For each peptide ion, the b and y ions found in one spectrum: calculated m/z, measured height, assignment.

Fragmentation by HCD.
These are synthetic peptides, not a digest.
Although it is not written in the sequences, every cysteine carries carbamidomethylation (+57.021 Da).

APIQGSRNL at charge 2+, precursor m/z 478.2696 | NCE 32
    132.102 <2> <y1>
    169.097 <32> <b2>
    282.181 <5> <b3>
    337.683 <2> <y6^2>
    394.225 <2> <y7^2>
    410.240 <3> <b4>
    412.722 <2> <b8^2>
    442.751 <33> <y8^2>
    489.278 <4> <y4>
    546.299 <52> <y5>
    674.358 <100> <y6>
    787.442 <53> <y7>
    884.495 <6> <y8>

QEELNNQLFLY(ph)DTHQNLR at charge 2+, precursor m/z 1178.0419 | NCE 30
    175.119 <32> <y1>
    258.108 <13> <b2>
    288.203 <23> <y2>
    387.151 <36> <b3>
    402.246 <25> <y3>
    530.305 <49> <y4>
    614.278 <13> <b5>
    667.363 <39> <y5>
    728.321 <14> <b6>
    768.411 <63> <y6>
    883.438 <62> <y7>
    928.428 <21> <y14^2>
    1126.468 <82> <y8>
    1239.552 <88> <y9>
    1386.620 <100> <y10>
    1499.704 <42> <y11>

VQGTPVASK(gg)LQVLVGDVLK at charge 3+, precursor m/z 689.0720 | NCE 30
    147.113 <6> <y1>
    228.134 <55> <b2>
    260.197 <7> <y2>
    285.156 <12> <b3>
    359.265 <7> <y3>
    386.203 <22> <b4>
    474.292 <3> <y4>
    483.256 <2> <b5>
    531.314 <27> <y5>
    542.342 <2> <y10^2>
    548.311 <2> <b10^2>
    582.325 <5> <b6>
    612.341 <3> <b11^2>
    630.382 <28> <y6>
    653.362 <6> <b7>
    661.875 <4> <b12^2>
    663.411 <4> <y11^2>
    706.927 <7> <y12^2>
    718.417 <1> <b13^2>
    742.446 <13> <y13^2>
    743.466 <43> <y7>
    791.980 <2> <y14^2>
    840.506 <100> <y15^2>
    842.535 <33> <y8>
    891.030 <5> <y16^2>
    919.541 <33> <y17^2>
    970.593 <23> <y9>
    982.532 <2> <b9>
    983.570 <3> <y18^2>
    1083.677 <17> <y10>
    1095.616 <5> <b10>
    1325.815 <3> <y11>
    1412.847 <8> <y12>
    1483.884 <6> <y13>

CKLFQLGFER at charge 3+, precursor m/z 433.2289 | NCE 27
    175.119 <8> <y1>
    226.119 <3> <y3^2>
    254.629 <2> <y4^2>
    289.133 <3> <b2>
    304.162 <10> <y2>
    311.171 <2> <y5^2>
    339.176 <6> <b5^2>
    402.217 <9> <b3>
    451.230 <16> <y3>
    508.251 <100> <y4>
    549.285 <7> <b4>
    621.336 <38> <y5>
    677.344 <14> <b5>
    749.394 <1> <y6>

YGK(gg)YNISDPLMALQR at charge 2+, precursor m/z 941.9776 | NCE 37
    175.119 <11> <y1>
    221.092 <2> <b2>
    303.178 <4> <y2>
    416.262 <5> <y3>
    463.230 <31> <b3>
    487.299 <7> <y4>
    618.339 <5> <y5>
    626.293 <6> <b4>
    828.476 <100> <y7>
    943.503 <5> <y8>
    1030.535 <21> <y9>
    1143.619 <8> <y10>
    1257.662 <13> <y11>
    1420.725 <10> <y12>

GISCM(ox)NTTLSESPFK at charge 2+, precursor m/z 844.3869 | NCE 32
    147.113 <23> <y1>
    171.113 <26> <b2>
    258.145 <13> <b3>
    294.181 <15> <y2>
    391.234 <100> <y3>
    478.266 <77> <y4>
    607.309 <21> <y5>
    635.803 <7> <y11^2>
    679.254 <3> <b6>
    694.341 <82> <y6>
    715.818 <19> <y12^2>
    759.334 <8> <y13^2>
    780.302 <3> <b7>
    807.425 <41> <y7>
    908.472 <65> <y8>
    1009.520 <42> <y9>
    1123.563 <56> <y10>
    1270.598 <29> <y11>
    1430.629 <4> <y12>
    1517.661 <7> <y13>

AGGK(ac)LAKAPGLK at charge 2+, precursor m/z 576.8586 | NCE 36
    129.066 <6> <b2>
    147.113 <26> <y1>
    260.197 <9> <y2>
    317.218 <11> <y3>
    356.193 <36> <b4>
    414.271 <100> <y4>
    469.277 <12> <b5>
    484.319 <12> <y9^2>
    485.308 <35> <y5>
    512.829 <17> <y10^2>
    540.314 <10> <b6>
    541.340 <21> <y11^2>
    613.403 <25> <y6>
    668.409 <6> <b7>
    684.440 <57> <y7>
    739.446 <18> <b8>
    797.524 <45> <y8>
    893.520 <8> <b10>
    1006.604 <3> <b11>

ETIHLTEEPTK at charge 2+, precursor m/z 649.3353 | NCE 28
    147.113 <27> <y1>
    231.098 <12> <b2>
    248.160 <9> <y2>
    345.213 <70> <y3>
    474.256 <12> <y4>
    477.748 <100> <y8^2>
    481.241 <39> <b4>
    534.290 <33> <y9^2>
    584.814 <9> <y10^2>
    594.325 <21> <b5>
    603.298 <12> <y5>
    695.372 <9> <b6>
    704.346 <70> <y6>
    817.430 <91> <y7>
    824.415 <15> <b7>
    953.457 <36> <b8>
    954.489 <73> <y8>
    1067.573 <12> <y9>
    1151.558 <9> <b10>

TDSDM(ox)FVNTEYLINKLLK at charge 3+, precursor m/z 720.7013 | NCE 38
    147.113 <52> <y1>
    217.082 <100> <b2>
    260.197 <40> <y2>
    304.114 <8> <b3>
    373.281 <33> <y3>
    419.141 <13> <b4>
    501.376 <26> <y4>
    502.829 <9> <y8^2>
    566.176 <14> <b5>
    615.419 <74> <y5>
    674.895 <7> <y11^2>
    713.245 <13> <b6>
    728.503 <72> <y6>
    812.313 <10> <b7>
    841.587 <48> <y7>
    1004.650 <48> <y8>
    1133.693 <19> <y9>
    1234.741 <13> <y10>
    1348.783 <28> <y11>